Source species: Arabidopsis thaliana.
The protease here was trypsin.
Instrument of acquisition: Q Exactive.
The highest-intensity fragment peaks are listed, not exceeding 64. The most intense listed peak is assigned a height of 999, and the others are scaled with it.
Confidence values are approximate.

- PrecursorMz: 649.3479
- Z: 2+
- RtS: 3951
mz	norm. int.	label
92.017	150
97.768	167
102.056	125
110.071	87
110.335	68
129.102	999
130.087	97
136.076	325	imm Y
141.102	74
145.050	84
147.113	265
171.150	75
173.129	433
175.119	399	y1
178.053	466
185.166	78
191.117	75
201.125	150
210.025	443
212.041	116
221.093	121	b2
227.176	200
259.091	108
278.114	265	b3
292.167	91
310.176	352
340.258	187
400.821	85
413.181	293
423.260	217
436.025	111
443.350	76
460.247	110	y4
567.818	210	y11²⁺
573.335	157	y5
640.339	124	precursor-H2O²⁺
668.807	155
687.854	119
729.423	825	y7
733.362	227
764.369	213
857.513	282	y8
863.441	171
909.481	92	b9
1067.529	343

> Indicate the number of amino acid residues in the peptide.
12 amino acid residues.

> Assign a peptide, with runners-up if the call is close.
* YGGYKGVIAVDR | near certain

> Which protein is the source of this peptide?
RNA-dependent RNA polymerase 2 (RDR2, O82504), residues 585 to 596 (shared; other genes: 4).

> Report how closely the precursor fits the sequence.
Compared with the calculated m/z (649.3486), the error amounts to -1.1 ppm.

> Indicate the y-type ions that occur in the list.
y1, y4, y5, y7, y8 and y11.

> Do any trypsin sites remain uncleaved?
1 altogether: after K5.